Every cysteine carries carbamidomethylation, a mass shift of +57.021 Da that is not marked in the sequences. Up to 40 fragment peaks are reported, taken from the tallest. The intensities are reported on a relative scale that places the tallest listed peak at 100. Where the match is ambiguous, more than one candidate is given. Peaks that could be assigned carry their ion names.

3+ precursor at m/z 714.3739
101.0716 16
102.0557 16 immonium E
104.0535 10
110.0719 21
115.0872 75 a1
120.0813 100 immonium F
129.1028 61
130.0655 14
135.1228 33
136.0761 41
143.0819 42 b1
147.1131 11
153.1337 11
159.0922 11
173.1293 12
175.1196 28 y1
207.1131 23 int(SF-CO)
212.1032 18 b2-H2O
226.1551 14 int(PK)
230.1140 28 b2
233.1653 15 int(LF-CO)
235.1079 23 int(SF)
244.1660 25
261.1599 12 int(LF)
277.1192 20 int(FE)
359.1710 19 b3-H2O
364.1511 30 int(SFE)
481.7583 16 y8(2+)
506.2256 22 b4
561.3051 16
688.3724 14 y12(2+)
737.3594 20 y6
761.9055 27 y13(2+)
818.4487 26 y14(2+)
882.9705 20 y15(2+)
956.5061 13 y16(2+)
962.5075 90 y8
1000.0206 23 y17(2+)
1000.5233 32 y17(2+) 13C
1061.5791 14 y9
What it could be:
  [Carbamyl]-VSFELFADKVPKTAENFR | 99%
PTMs: carbamylation on the N-terminus
Calculated monoisotopic mass: 2140.0953 Da
Precursor mass error: +2.1 ppm
Explained intensity: 73%
Protein match: Peptidyl-prolyl cis-trans isomerase A (PPIA, P62937)
Residues: 20-37
Taxon: Homo sapiens
Observed mass: 2140.100 Da
Order not shown by the fragments: A7-K9, P11-K12, T13-F17

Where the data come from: Sample: Homo sapiens. Cleaved with trypsin. Method used for fragmentation: HCD.